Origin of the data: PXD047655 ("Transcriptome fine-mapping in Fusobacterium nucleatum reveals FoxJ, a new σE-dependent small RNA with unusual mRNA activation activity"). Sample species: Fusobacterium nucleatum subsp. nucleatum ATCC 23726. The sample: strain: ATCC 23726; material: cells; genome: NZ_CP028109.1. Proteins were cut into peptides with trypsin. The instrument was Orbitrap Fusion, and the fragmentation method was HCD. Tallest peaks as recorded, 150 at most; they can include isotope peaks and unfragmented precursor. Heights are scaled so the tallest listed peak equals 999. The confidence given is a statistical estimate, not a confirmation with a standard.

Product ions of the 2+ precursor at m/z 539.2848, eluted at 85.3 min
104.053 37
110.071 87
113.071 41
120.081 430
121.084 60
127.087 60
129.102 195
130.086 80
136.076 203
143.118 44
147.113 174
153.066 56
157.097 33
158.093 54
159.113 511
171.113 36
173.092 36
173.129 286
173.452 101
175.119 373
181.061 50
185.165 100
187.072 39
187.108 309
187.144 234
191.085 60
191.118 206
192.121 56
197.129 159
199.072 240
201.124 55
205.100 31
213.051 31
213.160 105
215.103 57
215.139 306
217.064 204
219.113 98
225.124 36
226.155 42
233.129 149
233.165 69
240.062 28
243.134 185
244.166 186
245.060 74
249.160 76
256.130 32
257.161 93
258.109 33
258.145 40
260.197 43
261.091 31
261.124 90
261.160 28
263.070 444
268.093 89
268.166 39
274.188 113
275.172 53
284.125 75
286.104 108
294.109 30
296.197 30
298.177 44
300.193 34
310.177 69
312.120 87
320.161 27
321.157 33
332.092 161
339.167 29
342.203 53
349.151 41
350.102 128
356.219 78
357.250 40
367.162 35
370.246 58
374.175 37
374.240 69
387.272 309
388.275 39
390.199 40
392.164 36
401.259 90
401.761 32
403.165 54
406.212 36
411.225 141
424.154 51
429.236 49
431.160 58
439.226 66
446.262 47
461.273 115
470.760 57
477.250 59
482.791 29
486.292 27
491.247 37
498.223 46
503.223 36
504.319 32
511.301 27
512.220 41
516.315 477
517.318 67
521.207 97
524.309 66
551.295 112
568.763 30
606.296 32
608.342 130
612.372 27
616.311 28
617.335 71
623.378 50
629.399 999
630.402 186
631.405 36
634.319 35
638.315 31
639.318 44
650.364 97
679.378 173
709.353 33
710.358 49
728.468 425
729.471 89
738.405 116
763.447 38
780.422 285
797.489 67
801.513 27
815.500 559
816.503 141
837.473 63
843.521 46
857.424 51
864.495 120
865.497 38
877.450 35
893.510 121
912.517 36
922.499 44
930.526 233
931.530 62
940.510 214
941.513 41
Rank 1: M(ox)DSVLELVR (confidence 99%)
Modified residues: oxidation on M1
Monoisotopic mass: 1076.5536 Da
Cleavages seen: 8 of 8
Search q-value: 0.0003
From protein: Pole-localizer protein TmaR (tmaR, Q8RG97)
Residues: 1-9
Neutral mass: 1076.555 Da
Order taken from the database: none
Interpreted peaks:
mz,ion
104.05,M immonium
158.09,y1-NH3
175.12,y1
199.07,b2-CH4SO
245.06,b2-H2O
257.16,y2-NH3
263.07,b2
274.19,y2
286.10,b3-CH4SO
300.19,SVL internal
332.09,b3-H2O
342.20,VLE internal
350.10,b3
356.22,LEL internal
370.25,y3-NH3
387.27,y3
388.28,y3 isotope
429.24,SVLE internal
431.16,b4-H2O
516.32,y4
517.32,y4 isotope
612.37,y5-NH3
629.40,y5
630.40,y5 isotope
631.41,y5 2nd isotope
728.47,y6
729.47,y6 isotope
797.49,y7-H2O
815.50,y7
816.50,y7 isotope
912.52,y8-H2O
930.53,y8
931.53,y8 isotope
Probably co-isolated: AFFAFTNEK (2+, m/z 537.77): y1 147.11, b2 219.11, y3 390.20, y4 491.25, y5 638.32, y6 709.35